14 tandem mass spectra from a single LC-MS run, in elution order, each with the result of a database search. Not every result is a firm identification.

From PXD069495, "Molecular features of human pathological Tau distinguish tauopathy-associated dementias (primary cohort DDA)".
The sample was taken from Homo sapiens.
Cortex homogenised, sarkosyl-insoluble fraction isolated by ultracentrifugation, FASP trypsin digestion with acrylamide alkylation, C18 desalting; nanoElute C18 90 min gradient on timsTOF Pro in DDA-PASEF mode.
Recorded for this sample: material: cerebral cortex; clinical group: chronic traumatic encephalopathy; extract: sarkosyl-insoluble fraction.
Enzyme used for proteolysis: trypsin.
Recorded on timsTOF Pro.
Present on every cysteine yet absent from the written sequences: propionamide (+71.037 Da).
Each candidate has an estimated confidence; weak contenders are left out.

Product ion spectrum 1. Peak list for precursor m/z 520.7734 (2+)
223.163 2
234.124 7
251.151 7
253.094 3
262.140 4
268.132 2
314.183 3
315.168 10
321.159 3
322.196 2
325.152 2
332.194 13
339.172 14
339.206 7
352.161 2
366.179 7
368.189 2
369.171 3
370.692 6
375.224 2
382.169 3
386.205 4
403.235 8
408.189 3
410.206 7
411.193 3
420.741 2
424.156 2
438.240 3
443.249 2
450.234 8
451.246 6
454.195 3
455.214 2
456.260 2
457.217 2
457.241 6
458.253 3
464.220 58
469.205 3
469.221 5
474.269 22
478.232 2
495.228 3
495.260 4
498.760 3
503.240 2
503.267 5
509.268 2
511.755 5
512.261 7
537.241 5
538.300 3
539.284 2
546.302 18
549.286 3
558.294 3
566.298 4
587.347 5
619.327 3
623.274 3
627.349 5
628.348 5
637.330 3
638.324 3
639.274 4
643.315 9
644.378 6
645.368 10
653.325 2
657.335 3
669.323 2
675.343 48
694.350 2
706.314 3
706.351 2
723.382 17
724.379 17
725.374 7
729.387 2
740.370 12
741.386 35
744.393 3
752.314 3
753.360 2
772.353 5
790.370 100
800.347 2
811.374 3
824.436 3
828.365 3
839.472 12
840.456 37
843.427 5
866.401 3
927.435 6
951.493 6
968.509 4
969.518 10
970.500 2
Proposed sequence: AEVN(-17.03)GLAAQGK, likely, 75%
Assignments:
m/z 268.132: internal-N(-17.03)GL
m/z 314.183: y3-H2O
m/z 315.168: y3-NH3
m/z 332.194: y3
m/z 386.205: y4-NH3
m/z 403.235: y4
m/z 420.741: y9^2
m/z 454.195: b5
m/z 457.241: y5-NH3
m/z 474.269: y5
m/z 512.261: prec-NH3^2
m/z 587.347: y6
m/z 627.349: y7-NH3
m/z 638.324: b7
m/z 644.378: y7
m/z 741.386: y8
m/z 840.456: y9
m/z 951.493: y10-H2O
m/z 969.518: y10

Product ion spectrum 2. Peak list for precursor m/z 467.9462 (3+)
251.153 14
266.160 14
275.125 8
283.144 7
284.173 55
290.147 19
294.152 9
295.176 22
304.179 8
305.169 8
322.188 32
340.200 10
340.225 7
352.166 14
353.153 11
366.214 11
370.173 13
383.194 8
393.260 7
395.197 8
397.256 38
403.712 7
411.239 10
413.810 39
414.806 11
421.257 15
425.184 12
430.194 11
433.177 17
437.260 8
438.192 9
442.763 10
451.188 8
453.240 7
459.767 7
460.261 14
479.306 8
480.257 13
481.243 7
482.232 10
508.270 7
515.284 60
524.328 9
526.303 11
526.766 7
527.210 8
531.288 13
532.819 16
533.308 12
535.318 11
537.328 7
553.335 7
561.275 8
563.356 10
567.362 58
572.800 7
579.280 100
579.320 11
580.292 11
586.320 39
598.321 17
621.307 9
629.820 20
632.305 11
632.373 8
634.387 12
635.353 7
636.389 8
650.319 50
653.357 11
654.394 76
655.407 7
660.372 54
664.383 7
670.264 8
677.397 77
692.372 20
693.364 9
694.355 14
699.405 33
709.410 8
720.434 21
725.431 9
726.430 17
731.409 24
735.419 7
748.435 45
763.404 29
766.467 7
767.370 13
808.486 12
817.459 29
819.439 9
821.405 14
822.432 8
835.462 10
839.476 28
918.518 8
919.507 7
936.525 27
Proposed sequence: (-18.01)-ELLKPNASVALHK, likely, 65%
Assignments:
m/z 266.160: y2-H2O
m/z 284.173: y2
m/z 322.188: internal-ALH
m/z 340.200: internal-KPN
m/z 366.214: b7-NH3^2
m/z 370.173: internal-PNAS
m/z 397.256: y3
m/z 411.239: y8-H2O^2
m/z 421.257: internal-VALH
m/z 459.767: y9-H2O^2
m/z 460.261: y9-NH3^2
m/z 532.819: y10^2
m/z 563.356: b5
m/z 567.362: y5
m/z 636.389: y6-H2O
m/z 654.394: y6
m/z 660.372: b6-NH3
m/z 677.397: b6
m/z 725.431: y7
m/z 731.409: b7-NH3
m/z 748.435: b7
m/z 817.459: b8-H2O
m/z 835.462: b8
m/z 839.476: y8
m/z 918.518: y9-H2O
m/z 919.507: y9-NH3
m/z 936.525: y9

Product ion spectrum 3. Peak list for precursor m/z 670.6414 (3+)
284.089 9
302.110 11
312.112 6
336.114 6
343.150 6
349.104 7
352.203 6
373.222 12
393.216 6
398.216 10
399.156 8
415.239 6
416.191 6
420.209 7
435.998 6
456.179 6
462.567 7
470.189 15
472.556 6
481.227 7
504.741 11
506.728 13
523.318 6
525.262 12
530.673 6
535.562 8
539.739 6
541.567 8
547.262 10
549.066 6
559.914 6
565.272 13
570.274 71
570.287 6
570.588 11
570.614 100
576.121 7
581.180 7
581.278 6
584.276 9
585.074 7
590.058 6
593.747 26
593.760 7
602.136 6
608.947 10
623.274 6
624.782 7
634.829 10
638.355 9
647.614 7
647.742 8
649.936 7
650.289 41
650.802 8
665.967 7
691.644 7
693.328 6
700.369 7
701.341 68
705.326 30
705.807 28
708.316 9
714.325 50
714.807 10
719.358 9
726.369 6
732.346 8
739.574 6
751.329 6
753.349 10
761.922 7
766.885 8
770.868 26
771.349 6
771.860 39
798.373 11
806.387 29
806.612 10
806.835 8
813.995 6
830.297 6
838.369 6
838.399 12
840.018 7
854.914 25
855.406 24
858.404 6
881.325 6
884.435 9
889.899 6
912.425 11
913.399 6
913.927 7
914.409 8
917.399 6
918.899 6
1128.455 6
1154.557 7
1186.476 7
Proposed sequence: GEDPALQICCHPGCTPR, confident, 99%
Mods: only the fixed ones
Precursor error: +5.3 ppm
Share of listed intensity explained: 50%
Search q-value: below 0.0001
Protein match: Arylsulfatase A (ARSA, P15289)
Assignments:
m/z 284.089: b3-H2O
m/z 373.222: y3
m/z 399.156: b4
m/z 470.189: b5
m/z 506.728: y8^2
m/z 547.262: y4
m/z 565.272: b6-H2O
m/z 570.274: y14^3
m/z 570.614: y14^3 M+1
m/z 593.747: y9^2
m/z 650.289: y10^2
m/z 693.328: b7-H2O
m/z 701.341: y6
m/z 705.326: y11-H2O^2
m/z 705.807: y11-NH3^2
m/z 714.325: y11^2
m/z 770.868: y12^2
m/z 806.387: y13^2
m/z 838.399: y7
m/z 854.914: y14^2
m/z 912.425: y15^2
m/z 1186.476: y9

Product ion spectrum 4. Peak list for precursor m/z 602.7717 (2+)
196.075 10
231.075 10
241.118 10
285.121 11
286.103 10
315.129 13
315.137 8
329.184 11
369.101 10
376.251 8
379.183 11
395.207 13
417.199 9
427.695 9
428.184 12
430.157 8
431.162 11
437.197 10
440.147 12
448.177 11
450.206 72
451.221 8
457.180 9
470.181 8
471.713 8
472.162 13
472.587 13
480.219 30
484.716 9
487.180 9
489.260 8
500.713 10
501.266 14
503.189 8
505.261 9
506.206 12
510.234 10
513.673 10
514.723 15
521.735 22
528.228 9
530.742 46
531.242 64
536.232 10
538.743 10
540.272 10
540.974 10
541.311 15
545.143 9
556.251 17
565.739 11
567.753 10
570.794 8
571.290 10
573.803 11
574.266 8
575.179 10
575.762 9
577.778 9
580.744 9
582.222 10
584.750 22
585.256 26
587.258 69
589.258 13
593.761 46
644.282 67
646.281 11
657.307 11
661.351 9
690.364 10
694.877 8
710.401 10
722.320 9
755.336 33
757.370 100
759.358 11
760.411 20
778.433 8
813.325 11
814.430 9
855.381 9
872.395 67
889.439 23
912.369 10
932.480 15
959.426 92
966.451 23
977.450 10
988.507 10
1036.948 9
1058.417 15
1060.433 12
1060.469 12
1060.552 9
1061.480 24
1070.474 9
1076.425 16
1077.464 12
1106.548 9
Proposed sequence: GSTSDLGHCEK, confident, 99%
Mods: only the fixed ones
Precursor error: +8.2 ppm
Share of listed intensity explained: 45%
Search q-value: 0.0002
Protein match: Bifunctional phosphoribosylaminoimidazole carboxylase/phosphoribosylaminoimidazole succinocarboxamide synthetase (PAICS, P22234)
Assignments:
m/z 315.129: b4-H2O
m/z 379.183: y6^2
m/z 417.199: internal-TSDL
m/z 427.695: y7-H2O^2
m/z 428.184: y7-NH3^2
m/z 430.157: b5-H2O
m/z 450.206: y3
m/z 480.219: y8^2
m/z 521.735: y9-H2O^2
m/z 530.742: y9^2
m/z 565.739: y10-NH3^2
m/z 574.266: y10^2
m/z 587.258: y4
m/z 593.761: prec-H2O^2
m/z 644.282: y5
m/z 755.336: b8
m/z 757.370: y6
m/z 855.381: y7-NH3
m/z 872.395: y7
m/z 959.426: y8
m/z 1058.417: b10
m/z 1060.469: y9

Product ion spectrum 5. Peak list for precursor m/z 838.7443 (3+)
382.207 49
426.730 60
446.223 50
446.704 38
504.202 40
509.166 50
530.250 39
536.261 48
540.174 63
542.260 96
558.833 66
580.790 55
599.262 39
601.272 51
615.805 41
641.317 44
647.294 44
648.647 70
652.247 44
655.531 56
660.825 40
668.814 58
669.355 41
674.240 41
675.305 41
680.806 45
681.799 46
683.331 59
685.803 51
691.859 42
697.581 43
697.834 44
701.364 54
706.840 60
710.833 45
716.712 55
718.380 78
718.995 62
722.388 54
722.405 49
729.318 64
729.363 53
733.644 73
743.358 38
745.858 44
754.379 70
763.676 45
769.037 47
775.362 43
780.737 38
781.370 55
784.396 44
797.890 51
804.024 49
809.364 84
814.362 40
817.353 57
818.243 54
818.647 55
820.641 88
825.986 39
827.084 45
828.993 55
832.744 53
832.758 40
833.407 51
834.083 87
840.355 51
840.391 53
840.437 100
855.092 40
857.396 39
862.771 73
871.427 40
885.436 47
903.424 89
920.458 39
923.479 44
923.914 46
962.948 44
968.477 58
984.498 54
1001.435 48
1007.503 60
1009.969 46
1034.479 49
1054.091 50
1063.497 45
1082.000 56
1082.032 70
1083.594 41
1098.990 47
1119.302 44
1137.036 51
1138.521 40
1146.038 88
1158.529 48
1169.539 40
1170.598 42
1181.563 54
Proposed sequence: no peptide assigned

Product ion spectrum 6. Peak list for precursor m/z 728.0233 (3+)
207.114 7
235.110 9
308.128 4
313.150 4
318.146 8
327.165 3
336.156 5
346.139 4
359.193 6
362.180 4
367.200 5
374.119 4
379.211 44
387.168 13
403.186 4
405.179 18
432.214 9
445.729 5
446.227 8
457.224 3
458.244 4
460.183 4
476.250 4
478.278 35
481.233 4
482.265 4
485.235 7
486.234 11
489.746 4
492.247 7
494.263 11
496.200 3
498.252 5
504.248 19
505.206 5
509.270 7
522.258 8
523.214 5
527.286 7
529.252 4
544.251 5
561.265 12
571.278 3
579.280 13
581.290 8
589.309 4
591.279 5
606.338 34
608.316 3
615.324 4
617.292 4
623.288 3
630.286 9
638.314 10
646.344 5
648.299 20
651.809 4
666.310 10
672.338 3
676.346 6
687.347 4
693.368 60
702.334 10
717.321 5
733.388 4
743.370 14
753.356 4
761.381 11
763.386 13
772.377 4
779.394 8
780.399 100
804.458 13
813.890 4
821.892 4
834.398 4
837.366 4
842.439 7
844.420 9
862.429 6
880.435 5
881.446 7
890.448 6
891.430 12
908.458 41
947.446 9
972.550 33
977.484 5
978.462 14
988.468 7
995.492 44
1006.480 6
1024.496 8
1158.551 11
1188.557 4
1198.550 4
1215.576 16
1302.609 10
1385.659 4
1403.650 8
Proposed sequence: SFTSVGSITSGYSQSSQVFGR, confident, 99%
Mods: none
Precursor error: +6.5 ppm
Share of listed intensity explained: 67%
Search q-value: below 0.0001
Protein match: Neurofilament light polypeptide (NEFL, P07196)
Assignments:
m/z 207.114: a2
m/z 235.110: b2
m/z 318.146: b3-H2O
m/z 336.156: b3
m/z 359.193: internal-GSIT
m/z 362.180: y3-NH3
m/z 379.211: y3
m/z 405.179: b4-H2O
m/z 445.729: y8-H2O^2
m/z 478.278: y4
m/z 494.263: a5
m/z 498.252: y9^2
m/z 504.248: b5-H2O
m/z 522.258: b5
m/z 561.265: b6-H2O
m/z 579.280: b6
m/z 589.309: y5-NH3
m/z 606.338: y5
m/z 638.314: a7
m/z 648.299: b7-H2O
m/z 651.809: y12^2
m/z 666.310: b7
m/z 676.346: y6-NH3
m/z 693.368: y6
m/z 702.334: y13^2
m/z 761.381: b8-H2O
m/z 779.394: b8
m/z 780.399: y7
m/z 821.892: y16-H2O^2
m/z 862.429: b9-H2O
m/z 880.435: b9
m/z 890.448: y8-H2O
m/z 891.430: y8-NH3
m/z 908.458: y8
m/z 977.484: y9-H2O
m/z 978.462: y9-NH3
m/z 995.492: y9
m/z 1006.480: b11-H2O
m/z 1024.496: b11
m/z 1158.551: y10
m/z 1198.550: y11-NH3
m/z 1215.576: y11
m/z 1302.609: y12
m/z 1385.659: y13-H2O
m/z 1403.650: y13

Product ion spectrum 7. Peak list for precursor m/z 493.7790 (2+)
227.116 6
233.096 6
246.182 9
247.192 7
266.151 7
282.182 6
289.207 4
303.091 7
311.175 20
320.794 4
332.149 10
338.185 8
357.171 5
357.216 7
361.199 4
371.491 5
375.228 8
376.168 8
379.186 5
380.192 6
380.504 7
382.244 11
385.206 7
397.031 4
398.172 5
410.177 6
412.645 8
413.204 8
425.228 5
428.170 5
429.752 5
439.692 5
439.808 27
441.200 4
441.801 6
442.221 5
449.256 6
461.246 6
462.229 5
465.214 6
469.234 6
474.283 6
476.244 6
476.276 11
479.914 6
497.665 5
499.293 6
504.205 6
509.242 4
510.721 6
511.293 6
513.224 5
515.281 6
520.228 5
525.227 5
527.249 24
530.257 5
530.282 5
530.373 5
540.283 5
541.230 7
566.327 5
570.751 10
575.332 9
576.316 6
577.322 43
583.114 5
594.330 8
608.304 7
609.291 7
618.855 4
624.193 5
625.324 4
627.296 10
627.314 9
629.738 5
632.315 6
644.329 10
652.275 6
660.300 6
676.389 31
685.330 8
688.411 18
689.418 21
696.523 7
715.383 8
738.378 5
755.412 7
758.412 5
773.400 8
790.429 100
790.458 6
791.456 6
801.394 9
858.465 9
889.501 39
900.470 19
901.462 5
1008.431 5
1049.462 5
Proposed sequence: PVNVTTEVK, confident, 99%
Mods: none
Precursor error: -1.0 ppm
Share of listed intensity explained: 33%
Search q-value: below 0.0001
Assignments:
m/z 246.182: y2
m/z 311.175: b3
m/z 332.149: internal-TTE
m/z 357.216: y3-H2O
m/z 375.228: y3
m/z 476.276: y4
m/z 511.293: b5
m/z 577.322: y5
m/z 594.330: b6-H2O
m/z 676.389: y6
m/z 773.400: y7-NH3
m/z 790.429: y7
m/z 889.501: y8

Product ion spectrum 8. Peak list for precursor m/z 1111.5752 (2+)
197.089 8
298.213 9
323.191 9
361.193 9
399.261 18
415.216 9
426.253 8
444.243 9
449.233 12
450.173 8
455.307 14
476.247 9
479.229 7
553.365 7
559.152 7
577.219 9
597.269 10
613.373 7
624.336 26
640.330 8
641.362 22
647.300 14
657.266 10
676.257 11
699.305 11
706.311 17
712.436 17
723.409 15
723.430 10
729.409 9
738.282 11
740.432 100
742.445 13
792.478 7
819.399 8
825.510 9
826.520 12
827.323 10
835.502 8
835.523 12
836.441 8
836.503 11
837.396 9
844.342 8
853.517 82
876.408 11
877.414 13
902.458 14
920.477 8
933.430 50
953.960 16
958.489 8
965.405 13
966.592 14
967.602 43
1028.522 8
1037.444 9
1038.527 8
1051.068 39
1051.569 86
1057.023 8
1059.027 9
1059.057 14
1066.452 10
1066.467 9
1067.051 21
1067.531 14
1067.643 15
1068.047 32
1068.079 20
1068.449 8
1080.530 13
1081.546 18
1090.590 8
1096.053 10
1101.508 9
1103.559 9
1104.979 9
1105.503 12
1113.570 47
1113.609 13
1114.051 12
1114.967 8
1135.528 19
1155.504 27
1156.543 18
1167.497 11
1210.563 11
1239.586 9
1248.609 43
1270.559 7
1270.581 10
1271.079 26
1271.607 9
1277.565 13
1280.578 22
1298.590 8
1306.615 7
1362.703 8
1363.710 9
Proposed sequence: not identified

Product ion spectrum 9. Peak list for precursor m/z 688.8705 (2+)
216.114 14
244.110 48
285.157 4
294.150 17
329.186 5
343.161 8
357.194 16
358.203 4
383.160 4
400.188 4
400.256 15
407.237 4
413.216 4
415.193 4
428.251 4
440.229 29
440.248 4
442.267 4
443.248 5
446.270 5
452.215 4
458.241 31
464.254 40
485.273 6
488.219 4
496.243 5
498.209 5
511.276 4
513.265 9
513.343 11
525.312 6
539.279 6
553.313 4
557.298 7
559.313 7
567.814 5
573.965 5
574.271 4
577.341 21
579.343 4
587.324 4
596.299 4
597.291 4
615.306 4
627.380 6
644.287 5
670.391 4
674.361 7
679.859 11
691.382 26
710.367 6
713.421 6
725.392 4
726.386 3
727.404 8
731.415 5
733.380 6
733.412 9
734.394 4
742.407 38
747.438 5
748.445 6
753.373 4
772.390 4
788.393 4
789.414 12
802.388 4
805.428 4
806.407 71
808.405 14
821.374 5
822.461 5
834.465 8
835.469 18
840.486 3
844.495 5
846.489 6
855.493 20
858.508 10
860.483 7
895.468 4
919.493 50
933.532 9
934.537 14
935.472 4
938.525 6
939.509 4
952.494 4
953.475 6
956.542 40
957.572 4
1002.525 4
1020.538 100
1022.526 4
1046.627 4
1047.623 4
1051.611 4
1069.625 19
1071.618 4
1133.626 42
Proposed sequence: GWLTIS(+27.99)NIGIM(+15.99)K, probable, 90%
Mods: formylation on S6 and oxidation on M11
Precursor error: +6.9 ppm
Share of listed intensity explained: 65%
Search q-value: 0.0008
Protein match: Dynamin-3 (DNM3, Q9UQ16)
Assignments:
m/z 216.114: a2
m/z 244.110: b2
m/z 285.157: internal-NIG
m/z 294.150: y2
m/z 343.161: internal-IS(+27.99)N
m/z 357.194: b3
m/z 400.256: y4-CH4SO
m/z 407.237: y3
m/z 440.229: b4-H2O
m/z 443.248: internal-LTIS(+27.99)
m/z 458.241: b4
m/z 464.254: y4
m/z 513.343: y5-CH4SO
m/z 553.313: b5-H2O
m/z 577.341: y5
m/z 627.380: y6-CH4SO
m/z 674.361: y6-NH3
m/z 679.859: prec-H2O^2
m/z 691.382: y6
m/z 742.407: y7-CH4SO
m/z 788.393: y7-H2O
m/z 806.407: y7
m/z 855.493: y8-CH4SO
m/z 895.468: b8-H2O
m/z 919.493: y8
m/z 952.494: b9-H2O
m/z 953.475: b9-NH3
m/z 956.542: y9-CH4SO
m/z 1002.525: y9-H2O
m/z 1020.538: y9
m/z 1069.625: y10-CH4SO
m/z 1133.626: y10

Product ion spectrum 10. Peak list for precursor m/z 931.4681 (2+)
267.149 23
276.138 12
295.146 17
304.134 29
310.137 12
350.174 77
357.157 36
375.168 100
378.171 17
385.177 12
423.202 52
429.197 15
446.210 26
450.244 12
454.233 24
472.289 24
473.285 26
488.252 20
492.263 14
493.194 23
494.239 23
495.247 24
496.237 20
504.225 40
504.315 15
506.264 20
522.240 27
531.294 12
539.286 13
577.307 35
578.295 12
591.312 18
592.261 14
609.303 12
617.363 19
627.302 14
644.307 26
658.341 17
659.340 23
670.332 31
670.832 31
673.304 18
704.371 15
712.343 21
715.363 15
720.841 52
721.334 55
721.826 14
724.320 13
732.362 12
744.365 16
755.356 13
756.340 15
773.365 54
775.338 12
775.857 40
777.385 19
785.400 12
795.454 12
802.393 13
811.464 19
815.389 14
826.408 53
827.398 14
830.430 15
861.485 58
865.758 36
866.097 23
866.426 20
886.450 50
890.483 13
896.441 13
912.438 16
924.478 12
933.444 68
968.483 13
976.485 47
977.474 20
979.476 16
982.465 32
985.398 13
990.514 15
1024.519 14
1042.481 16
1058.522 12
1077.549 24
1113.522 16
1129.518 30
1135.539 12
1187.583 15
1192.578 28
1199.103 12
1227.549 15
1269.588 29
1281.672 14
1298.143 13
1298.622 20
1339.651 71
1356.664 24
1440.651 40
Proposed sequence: VIESTQDLGNDLAGVM(+15.99)AL, probable, 90%
Mods: oxidation on M16
Precursor error: +4.2 ppm
Share of listed intensity explained: 15%
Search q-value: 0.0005
Protein match: Spectrin beta chain, non-erythrocytic 1 (SPTBN1, Q01082)
Assignments:
m/z 350.174: y3
m/z 506.264: y5
m/z 577.307: y6
m/z 658.341: b6
m/z 755.356: b7-H2O
m/z 756.340: b7-NH3
m/z 773.365: b7
m/z 886.450: b8
m/z 976.485: y10
m/z 1356.664: b13

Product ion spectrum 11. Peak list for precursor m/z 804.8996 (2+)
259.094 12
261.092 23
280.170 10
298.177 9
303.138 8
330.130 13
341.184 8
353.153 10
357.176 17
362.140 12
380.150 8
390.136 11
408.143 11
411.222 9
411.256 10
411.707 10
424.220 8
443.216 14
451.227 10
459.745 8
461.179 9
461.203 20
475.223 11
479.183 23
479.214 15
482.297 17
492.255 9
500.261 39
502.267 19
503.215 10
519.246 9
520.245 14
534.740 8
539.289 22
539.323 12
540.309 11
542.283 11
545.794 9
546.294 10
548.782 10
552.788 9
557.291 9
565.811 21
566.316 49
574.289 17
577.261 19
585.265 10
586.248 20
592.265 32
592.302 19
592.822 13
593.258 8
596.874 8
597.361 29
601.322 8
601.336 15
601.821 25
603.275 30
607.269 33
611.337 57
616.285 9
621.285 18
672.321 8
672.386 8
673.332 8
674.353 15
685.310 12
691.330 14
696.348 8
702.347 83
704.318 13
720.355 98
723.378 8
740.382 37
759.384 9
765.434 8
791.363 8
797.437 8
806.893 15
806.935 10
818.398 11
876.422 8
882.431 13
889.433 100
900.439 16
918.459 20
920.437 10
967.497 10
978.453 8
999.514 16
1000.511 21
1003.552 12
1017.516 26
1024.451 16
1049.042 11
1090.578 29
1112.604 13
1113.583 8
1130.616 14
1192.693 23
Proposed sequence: QIDYTVPTVIAEEM, confident, 99%
Mods: none
Precursor error: +5.8 ppm
Share of listed intensity explained: 45%
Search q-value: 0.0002
Protein match: Transmembrane protein 106B (TMEM106B, Q9NUM4)
Assignments:
m/z 261.092: y2-H2O
m/z 298.177: internal-TVP
m/z 330.130: internal-AEE
m/z 357.176: b3
m/z 390.136: y3-H2O
m/z 408.143: y3
m/z 411.256: internal-PTVI
m/z 443.216: internal-IAEE
m/z 461.179: y4-H2O
m/z 479.183: y4
m/z 479.214: internal-DYTV
m/z 482.297: internal-PTVIA
m/z 503.215: b4-NH3
m/z 520.245: b4
m/z 592.265: y5
m/z 603.275: b5-H2O
m/z 611.337: internal-PTVIAE
m/z 621.285: b5
m/z 673.332: y6-H2O
m/z 691.330: y6
m/z 702.347: b6-H2O
m/z 720.355: b6
m/z 889.433: y8
m/z 900.439: b8-H2O
m/z 918.459: b8
m/z 999.514: b9-H2O
m/z 1000.511: b9-NH3
m/z 1017.516: b9
m/z 1112.604: b10-H2O
m/z 1113.583: b10-NH3
m/z 1130.616: b10

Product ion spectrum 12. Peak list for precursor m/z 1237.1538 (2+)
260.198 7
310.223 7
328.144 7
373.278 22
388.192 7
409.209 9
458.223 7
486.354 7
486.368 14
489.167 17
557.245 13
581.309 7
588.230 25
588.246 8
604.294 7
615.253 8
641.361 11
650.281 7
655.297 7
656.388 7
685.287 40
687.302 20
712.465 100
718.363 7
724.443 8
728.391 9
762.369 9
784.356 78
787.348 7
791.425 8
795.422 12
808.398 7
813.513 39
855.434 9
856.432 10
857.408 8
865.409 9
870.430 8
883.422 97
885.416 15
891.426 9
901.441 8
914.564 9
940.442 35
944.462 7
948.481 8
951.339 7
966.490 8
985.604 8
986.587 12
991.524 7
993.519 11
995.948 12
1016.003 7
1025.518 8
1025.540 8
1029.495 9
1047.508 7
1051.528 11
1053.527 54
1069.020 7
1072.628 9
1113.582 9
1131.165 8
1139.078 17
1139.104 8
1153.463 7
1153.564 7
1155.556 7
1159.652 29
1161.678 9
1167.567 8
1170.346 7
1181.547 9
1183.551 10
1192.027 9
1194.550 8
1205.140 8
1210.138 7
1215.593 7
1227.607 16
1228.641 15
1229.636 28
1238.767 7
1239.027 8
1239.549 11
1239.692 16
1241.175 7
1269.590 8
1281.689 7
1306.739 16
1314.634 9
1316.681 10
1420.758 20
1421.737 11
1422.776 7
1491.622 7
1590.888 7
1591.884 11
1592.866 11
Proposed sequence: (+27.99)-ALPDMEVVGLNFSSATTPELLLK, probable, 90%
Mods: formylation on the N-terminus
Precursor error: +4.4 ppm
Share of listed intensity explained: 48%
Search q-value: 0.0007
Protein match: Cytoplasmic dynein 1 heavy chain 1 (DYNC1H1, Q14204)
Assignments:
m/z 260.198: y2
m/z 373.278: y3
m/z 486.368: y4
m/z 685.287: b6
m/z 712.465: y6
m/z 784.356: b7
m/z 813.513: y7
m/z 855.434: a8
m/z 865.409: b8-H2O
m/z 883.422: b8
m/z 914.564: y8
m/z 940.442: b9
m/z 985.604: y9
m/z 1025.540: a10
m/z 1053.527: b10
m/z 1072.628: y10
m/z 1159.652: y11
m/z 1167.567: b11
m/z 1228.641: prec-NH3^2
m/z 1306.739: y12
m/z 1314.634: b12
m/z 1420.758: y13
m/z 1590.888: y15
m/z 1591.884: y15 M+1

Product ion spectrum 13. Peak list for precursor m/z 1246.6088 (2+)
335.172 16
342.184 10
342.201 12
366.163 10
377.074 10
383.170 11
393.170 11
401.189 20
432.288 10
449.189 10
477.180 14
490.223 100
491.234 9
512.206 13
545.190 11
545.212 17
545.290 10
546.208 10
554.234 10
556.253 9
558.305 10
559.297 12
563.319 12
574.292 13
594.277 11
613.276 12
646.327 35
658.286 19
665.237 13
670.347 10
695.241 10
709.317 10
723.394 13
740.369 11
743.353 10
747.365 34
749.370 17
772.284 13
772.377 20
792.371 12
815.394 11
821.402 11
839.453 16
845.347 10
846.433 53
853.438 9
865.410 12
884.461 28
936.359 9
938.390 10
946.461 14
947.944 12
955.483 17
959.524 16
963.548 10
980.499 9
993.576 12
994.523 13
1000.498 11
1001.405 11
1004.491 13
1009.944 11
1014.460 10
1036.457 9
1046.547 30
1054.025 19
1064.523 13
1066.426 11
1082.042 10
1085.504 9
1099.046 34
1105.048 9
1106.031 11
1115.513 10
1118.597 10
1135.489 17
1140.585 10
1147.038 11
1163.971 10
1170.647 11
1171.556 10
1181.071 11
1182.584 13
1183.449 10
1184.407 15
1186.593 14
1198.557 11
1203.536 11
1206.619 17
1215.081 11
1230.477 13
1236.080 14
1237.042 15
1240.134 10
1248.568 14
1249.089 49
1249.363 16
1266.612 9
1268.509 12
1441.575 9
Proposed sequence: unidentified

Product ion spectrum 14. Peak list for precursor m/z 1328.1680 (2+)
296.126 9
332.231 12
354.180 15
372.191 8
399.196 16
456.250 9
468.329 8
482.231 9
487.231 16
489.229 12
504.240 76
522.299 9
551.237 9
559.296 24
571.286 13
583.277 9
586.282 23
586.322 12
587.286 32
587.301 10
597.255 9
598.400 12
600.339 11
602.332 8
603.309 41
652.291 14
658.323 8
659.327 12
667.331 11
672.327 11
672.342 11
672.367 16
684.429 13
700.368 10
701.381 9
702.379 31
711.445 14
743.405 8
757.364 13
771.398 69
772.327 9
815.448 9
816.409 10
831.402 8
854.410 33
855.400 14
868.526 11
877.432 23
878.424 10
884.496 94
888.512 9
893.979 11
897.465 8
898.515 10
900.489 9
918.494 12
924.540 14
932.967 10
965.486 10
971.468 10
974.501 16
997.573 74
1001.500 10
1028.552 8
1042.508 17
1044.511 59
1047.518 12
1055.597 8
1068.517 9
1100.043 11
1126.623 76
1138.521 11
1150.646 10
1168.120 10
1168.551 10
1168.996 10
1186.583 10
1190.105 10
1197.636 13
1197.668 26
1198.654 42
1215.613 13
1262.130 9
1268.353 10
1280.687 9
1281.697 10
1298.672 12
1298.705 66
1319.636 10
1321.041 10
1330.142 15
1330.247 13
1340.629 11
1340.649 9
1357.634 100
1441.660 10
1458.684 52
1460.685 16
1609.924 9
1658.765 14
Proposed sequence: MGVEAVIALLEATPDTPACVVSLNGN, probable, 90%
Mods: only the fixed ones
Precursor error: -3.0 ppm
Share of listed intensity explained: 50%
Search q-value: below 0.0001
Protein match: ATP-dependent 6-phosphofructokinase, platelet type (PFKP, Q01813)
Assignments:
m/z 399.196: y4-H2O
m/z 504.240: y5
m/z 586.282: y6-NH3
m/z 587.286: b6
m/z 603.309: y6
m/z 700.368: b7
m/z 702.379: y7
m/z 771.398: b8
m/z 884.496: b9
m/z 997.573: b10
m/z 1044.511: y10
m/z 1126.623: b11
m/z 1197.668: b12
m/z 1280.687: b13-H2O
m/z 1281.697: b13-H2O M+1
m/z 1298.705: b13
m/z 1319.636: prec-NH3^2
m/z 1340.629: y13-NH3
m/z 1357.634: y13
m/z 1441.660: y14-NH3
m/z 1458.684: y14
m/z 1658.765: y16